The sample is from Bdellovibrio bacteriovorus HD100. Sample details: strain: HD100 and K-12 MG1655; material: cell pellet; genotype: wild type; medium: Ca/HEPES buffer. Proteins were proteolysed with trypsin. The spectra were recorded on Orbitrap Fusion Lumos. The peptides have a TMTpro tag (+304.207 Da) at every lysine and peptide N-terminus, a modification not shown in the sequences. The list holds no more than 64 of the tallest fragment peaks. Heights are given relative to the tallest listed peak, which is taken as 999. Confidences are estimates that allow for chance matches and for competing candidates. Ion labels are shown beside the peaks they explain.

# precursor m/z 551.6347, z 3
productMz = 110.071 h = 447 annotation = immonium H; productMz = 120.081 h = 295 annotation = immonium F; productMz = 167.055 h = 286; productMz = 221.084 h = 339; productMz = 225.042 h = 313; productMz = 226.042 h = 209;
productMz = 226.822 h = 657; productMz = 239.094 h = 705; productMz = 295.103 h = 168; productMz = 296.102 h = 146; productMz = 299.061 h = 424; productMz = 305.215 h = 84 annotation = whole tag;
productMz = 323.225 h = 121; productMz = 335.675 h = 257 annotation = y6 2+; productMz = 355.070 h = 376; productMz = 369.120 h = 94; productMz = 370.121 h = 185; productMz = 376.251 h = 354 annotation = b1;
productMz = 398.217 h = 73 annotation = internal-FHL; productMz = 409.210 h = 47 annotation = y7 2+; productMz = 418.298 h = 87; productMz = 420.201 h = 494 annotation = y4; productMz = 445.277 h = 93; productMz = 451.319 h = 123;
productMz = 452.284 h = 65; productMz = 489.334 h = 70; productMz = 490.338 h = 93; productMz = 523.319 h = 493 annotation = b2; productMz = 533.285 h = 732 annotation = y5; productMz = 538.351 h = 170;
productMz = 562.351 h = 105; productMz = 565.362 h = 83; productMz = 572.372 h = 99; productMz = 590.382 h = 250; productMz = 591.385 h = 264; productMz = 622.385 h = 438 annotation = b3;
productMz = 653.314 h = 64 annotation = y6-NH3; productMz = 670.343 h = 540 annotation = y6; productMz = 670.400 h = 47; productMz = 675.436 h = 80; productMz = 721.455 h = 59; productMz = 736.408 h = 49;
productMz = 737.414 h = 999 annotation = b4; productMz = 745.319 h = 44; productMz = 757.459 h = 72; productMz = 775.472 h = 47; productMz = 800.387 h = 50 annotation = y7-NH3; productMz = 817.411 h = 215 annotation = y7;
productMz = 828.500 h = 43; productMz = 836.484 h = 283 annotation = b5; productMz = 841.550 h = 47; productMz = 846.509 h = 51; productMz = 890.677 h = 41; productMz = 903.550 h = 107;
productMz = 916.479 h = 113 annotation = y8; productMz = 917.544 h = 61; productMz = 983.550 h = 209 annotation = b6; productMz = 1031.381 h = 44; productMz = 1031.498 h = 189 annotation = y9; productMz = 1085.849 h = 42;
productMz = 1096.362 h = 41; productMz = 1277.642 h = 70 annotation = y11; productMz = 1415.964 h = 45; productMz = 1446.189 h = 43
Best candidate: AFVDVFHLMGGR
Posterior probability: 99%
Mods: only the fixed ones
Calculated monoisotopic mass: 1651.8829 Da
Precursor mass error: -0.4 ppm
Cleavages seen: 8 of 11
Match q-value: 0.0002
Protein match: Translocation and assembly module TamB C-terminal domain-containing protein (Bd2494, Q6MKB2)
Residues: 91-102
Organism: Bdellovibrio bacteriovorus
Neutral mass: 1651.882 Da
Order not fixed by the main ion series: M9-R12